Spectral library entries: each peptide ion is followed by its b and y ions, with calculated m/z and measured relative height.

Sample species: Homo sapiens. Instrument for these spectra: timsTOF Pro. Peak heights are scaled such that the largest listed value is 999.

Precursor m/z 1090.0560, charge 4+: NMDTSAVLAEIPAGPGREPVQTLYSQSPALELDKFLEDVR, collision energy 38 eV
361.118 | 317 = b3; 462.165 | 682 = b4; 620.234 | 459 = b6;
719.303 | 574 = b7; 832.387 | 466 = b8; 903.424 | 709 = b9;
923.981 | 999 = y16++; 1145.551 | 331 = b11; 1176.608 | 682 = y20++;
1313.641 | 290 = b13

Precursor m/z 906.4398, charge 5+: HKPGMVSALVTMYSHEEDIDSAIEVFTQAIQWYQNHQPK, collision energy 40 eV
461.252 | 427 = b9++; 510.787 | 999 = b10++; 551.276 | 460 = b5;
623.326 | 511 = y5; 671.339 | 253 = y10++; 708.362 | 112 = b13++;
821.410 | 382 = y13++; 894.944 | 500 = y14++; 914.448 | 382 = y7;
921.497 | 342 = b9; 944.479 | 612 = y15++; 949.450 | 483 = b17++;
1006.964 | 393 = b18++; 1009.000 | 814 = y16++; 1020.566 | 342 = b10;
1063.506 | 674 = b19++; 1065.542 | 320 = y17++; 1100.527 | 303 = y8;
1121.019 | 370 = b20++; 1200.054 | 370 = b22++; 1638.765 | 51 = y27++

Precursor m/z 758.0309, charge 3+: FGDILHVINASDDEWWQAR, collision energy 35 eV
320.124 | 514 = b3; 373.690 | 942 = y5++; 374.215 | 999 = y3;
560.294 | 818 = y4; 641.825 | 828 = b12++; 683.351 | 761 = b6;
699.338 | 790 = b13++; 746.373 | 590 = y5; 782.420 | 818 = b7;
875.416 | 457 = y6; 895.504 | 380 = b8; 976.984 | 961 = y16++;
1009.547 | 980 = b9; 1105.470 | 523 = y8; 1192.502 | 457 = y9

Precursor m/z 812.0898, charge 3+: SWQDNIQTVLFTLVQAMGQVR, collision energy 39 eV
459.267 | 227 = y4; 590.308 | 49 = y5; 661.345 | 223 = y6;
744.331 | 647 = b6; 789.404 | 999 = y7; 888.472 | 865 = y8;
973.437 | 312 = b8; 1072.506 | 384 = b9

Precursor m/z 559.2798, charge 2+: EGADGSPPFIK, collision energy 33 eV
504.318 | 604 = y4; 601.371 | 999 = y5; 614.242 | 743 = b7;
688.403 | 837 = y6; 745.424 | 790 = y7; 860.451 | 813 = y8;
931.488 | 407 = y9

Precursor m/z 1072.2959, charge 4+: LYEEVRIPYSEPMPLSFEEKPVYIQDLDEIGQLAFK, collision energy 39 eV
277.155 | 425 = b2; 294.181 | 348 = y2; 365.218 | 232 = y3;
478.302 | 329 = y4; 535.240 | 335 = b4; 582.308 | 677 = b9++;
606.361 | 309 = y5; 663.382 | 187 = y6; 690.346 | 999 = b11++;
776.466 | 342 = y7; 790.409 | 535 = b6; 804.392 | 580 = b13++;
826.930 | 451 = y14++; 903.493 | 309 = b7; 905.509 | 219 = y8;
1000.546 | 367 = b8; 1020.536 | 451 = y9; 1053.560 | 516 = y18++;
1133.620 | 387 = y10; 1155.554 | 574 = b19++; 1235.131 | 342 = y21++;
1248.647 | 348 = y11; 1250.642 | 232 = b10; 1317.662 | 522 = b22++;
1340.199 | 490 = y23++; 1376.706 | 490 = y12; 1379.684 | 496 = b11;
1455.735 | 342 = b24++

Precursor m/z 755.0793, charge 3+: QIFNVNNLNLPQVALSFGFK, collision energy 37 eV
242.150 | 315 = b2; 294.181 | 532 = y2; 351.203 | 516 = y3;
503.261 | 244 = b4; 547.306 | 999 = y10++; 585.303 | 831 = y5;
602.330 | 690 = b5; 603.848 | 717 = y11++; 698.387 | 825 = y6;
716.373 | 201 = b6; 769.424 | 548 = y7; 830.416 | 483 = b7;
868.493 | 532 = y8; 943.500 | 310 = b8; 996.551 | 456 = y9;
1057.542 | 391 = b9; 1093.604 | 532 = y10; 1170.627 | 277 = b10;
1206.688 | 141 = y11; 1320.731 | 505 = y12

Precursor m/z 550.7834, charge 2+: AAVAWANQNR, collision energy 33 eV
242.150 | 666 = b3; 313.187 | 529 = b4; 531.263 | 243 = y4;
602.300 | 999 = y5; 788.380 | 751 = y6; 859.417 | 423 = y7;
958.485 | 301 = y8; 1029.522 | 132 = y9